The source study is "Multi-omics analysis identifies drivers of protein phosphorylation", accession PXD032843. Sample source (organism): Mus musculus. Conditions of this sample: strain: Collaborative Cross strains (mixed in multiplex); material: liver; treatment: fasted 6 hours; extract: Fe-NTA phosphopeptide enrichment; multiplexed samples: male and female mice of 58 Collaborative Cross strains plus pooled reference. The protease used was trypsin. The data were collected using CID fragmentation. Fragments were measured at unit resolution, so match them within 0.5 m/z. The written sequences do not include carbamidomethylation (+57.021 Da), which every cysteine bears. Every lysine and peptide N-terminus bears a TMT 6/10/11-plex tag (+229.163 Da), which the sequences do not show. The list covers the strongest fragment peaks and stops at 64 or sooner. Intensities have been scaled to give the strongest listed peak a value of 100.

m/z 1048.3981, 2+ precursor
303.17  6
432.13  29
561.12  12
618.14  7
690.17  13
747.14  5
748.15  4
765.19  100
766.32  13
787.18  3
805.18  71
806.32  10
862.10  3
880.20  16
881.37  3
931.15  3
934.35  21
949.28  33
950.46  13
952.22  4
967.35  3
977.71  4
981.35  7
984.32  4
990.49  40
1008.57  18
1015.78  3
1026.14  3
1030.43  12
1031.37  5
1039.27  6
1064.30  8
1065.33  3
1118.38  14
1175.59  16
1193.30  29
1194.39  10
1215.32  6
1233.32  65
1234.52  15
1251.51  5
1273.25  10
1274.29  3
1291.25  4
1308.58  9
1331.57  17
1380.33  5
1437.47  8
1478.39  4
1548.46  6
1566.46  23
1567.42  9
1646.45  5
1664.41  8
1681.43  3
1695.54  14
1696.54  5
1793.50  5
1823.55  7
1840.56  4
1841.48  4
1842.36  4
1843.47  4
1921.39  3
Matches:
* SDEEDEDS(ph)DFGEEQR (confident, 99%)
Modified residues: phosphorylation on S8 | Precursor mass error: +3.6 ppm | Bonds covered: 8 of 14 | Protein match: Glycerol-3-phosphate acyltransferase 1, mitochondrial (Gpam, Q61586) | Protein positions: 687-701 | Protein's organism: Mus musculus | Measured neutral mass: 2094.782 Da
Identified fragments: y2 +QR = 303.17; y5 +GEE = 618.14; y6 +F = 765.19; y7 +D = 880.20; y10 +EDS(ph) = 1291.25; b4 = 690.17; b5 +D = 805.18; b6 +E = 934.35; b10 = 1478.39; b13 +GEE = 1793.50; b14 +Q = 1921.39; y6-H2O = 747.14; y8-H3PO4 = 949.28; y9-H3PO4 = 1064.30; y10-H3PO4 = 1193.30; y10-H2O = 1273.25; y14-H3PO4 = 1681.43; b5-H2O = 787.18; b8-H3PO4 = 1118.38; b9-H3PO4 = 1233.32; b10-H3PO4 = 1380.33; b13-H3PO4 = 1695.54; b14-H3PO4 = 1823.55; y3 or b2 = 432.13; y4 or b3 = 561.12; y12-H3PO4 or b11-H3PO4 = 1437.47; y13-H3PO4 or b12-H3PO4 = 1566.46; y13 or b12 = 1664.41; parent-H2O++ = 1039.27; y6 iso1 = 766.32; b5 iso1 = 806.32; y7 iso1 = 881.37; y8-H3PO4 iso1 = 950.46; y9-H3PO4 iso1 = 1065.33; y10-H3PO4 iso1 = 1194.39; b9-H3PO4 iso1 = 1234.52; b13-H3PO4 iso1 = 1696.54